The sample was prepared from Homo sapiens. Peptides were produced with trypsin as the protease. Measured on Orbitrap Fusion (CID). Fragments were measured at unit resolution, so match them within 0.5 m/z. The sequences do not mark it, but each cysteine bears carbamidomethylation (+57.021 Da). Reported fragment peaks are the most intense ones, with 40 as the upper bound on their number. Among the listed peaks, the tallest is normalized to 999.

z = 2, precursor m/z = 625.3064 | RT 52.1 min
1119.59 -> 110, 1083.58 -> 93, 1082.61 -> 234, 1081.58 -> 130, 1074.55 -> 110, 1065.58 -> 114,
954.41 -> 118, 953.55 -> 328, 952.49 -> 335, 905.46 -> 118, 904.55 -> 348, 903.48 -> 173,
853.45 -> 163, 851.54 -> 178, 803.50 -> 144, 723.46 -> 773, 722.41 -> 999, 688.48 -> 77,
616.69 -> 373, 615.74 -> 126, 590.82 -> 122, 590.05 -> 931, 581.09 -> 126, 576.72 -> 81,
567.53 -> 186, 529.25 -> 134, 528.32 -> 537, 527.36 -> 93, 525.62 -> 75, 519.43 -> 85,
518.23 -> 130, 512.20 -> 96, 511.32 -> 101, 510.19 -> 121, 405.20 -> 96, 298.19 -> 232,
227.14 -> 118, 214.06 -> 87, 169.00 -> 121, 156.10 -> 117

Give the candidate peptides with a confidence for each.
APETEPIDVAAH (0.99)

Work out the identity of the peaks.
y(1) (156.10), y(2) (227.14), y(7) (722.41), y(8) (851.54), y(9) (952.49), y(10) (1081.58), y(11)++ (590.05), b(2) (169.00), b(5) (528.32), b(8) (853.45), b(5)-H2O (510.19), y(3) or b(3) (298.19), prec-H2O++ (616.69), b(5) iso1 (529.25)

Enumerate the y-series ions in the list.
y1, y2, y7, y8, y9, y10 and y11.

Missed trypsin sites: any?
Missed sites: 0.

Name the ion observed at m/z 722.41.
The peak at m/z 722.41 is assigned to y(7), which represents the last 7 residues (PIDVAAH), charge 1+.

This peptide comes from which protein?
HMG domain-containing protein 4 (HMGXB4, Q9UGU5), residues 516 to 527.